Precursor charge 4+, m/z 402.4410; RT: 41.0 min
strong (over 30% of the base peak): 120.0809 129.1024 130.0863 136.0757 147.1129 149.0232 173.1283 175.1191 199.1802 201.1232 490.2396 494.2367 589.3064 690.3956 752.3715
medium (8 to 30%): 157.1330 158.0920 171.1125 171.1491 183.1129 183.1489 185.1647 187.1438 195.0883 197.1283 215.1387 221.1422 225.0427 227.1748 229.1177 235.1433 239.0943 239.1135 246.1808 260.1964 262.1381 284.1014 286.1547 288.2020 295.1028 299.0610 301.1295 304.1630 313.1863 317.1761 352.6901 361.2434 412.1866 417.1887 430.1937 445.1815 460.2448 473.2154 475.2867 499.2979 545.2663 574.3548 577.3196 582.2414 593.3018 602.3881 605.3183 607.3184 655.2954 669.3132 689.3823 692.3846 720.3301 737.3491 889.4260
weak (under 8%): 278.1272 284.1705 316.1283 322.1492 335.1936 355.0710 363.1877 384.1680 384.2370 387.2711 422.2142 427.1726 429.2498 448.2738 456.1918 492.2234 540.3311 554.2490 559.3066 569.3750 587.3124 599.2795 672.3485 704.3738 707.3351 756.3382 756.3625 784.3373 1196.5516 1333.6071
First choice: ATTHGSYHYVWER
Chance of being right: 99%
Elemental formula: C73H99N21O21
Calculated mass: 1605.7324 Da
Cleavages seen: 9 of 12
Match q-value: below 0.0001
Measured neutral mass: 1605.735 Da
Residues whose order the peaks leave open: A1-T3, G5-S6
Fragment ions:
136.0757,immonium Y
158.0920,y1-NH3+
175.1191,y1+
278.1272,b6++
286.1547,y2-H2O+
304.1630,y2+
445.1815,int. HGSY
473.2154,y3-NH3+
490.2396,y3+
589.3064,y4+
752.3715,y5+
889.4260,y6+
1196.5516,y9+
1333.6071,y10+
Probable co-eluting peptide: LDVNTLK, 2+, precursor 401.74. Ions: y1+ 147.1129, b2+ 229.1177, y2+ 260.1964, y3+ 361.2434, y4+ 475.2867, y5+ 574.3548, y6+ 689.3823

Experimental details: The sample is from Schistosoma mansoni. Experimental condition: material: male posterior third (back end); time: adult, 45 days after mouse infection; sex: male. enzyme=trypsin.